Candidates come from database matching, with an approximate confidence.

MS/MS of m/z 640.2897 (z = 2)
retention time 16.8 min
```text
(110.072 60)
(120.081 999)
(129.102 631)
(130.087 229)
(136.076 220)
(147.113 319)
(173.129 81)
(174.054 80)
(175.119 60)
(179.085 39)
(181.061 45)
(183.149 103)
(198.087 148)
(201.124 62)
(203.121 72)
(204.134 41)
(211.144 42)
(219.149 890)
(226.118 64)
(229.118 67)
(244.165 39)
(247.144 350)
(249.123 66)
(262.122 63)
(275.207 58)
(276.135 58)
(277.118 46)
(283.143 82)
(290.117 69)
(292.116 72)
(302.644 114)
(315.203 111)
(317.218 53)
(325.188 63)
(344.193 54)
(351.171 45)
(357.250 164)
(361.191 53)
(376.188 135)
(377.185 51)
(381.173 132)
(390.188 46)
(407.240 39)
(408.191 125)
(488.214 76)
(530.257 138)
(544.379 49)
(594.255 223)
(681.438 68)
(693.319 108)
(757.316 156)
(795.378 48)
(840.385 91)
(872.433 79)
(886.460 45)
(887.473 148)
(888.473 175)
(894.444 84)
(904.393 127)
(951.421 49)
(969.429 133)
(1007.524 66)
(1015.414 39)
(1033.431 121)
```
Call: FVEFYGEGM[Oxidation]GK, probability 99%
Modified residues: oxidation on M9
Theoretical neutral mass: 1278.5591 Da
Explained intensity: 65%
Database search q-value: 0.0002
Measured neutral mass: 1278.565 Da
Order not shown by the fragments: F1-V2, G6-E7
Peak labels: 147.113 -> y1, 204.134 -> y2, 351.171 -> y3, 408.191 -> y4, 594.255 -> y6, 757.316 -> y7, 904.393 -> y8, 1033.431 -> y9, 247.144 -> b2, 376.188 -> b3, 129.102 -> y1-H2O, 130.087 -> y1-NH3, 344.193 -> y4-CH4SO, 530.257 -> y6-CH4SO, 693.319 -> y7-CH4SO, 840.385 -> y8-CH4SO, 969.429 -> y9-CH4SO, 1015.414 -> y9-H2O, 219.149 -> a2, 201.124 -> internal VE-CO, 229.118 -> internal VE, 249.123 -> internal EF-CO, 277.118 -> internal EF, 120.081 -> imm F, 136.076 -> imm Y

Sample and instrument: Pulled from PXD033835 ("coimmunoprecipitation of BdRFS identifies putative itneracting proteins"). The biological source of the sample is Brachypodium distachyon. Sample details: material: leaf; health: healthy; extract: co-immunoprecipitation eluate, in-gel trypsin digest. Protease for the digest: trypsin. These are HCD spectra acquired on Q Exactive HF.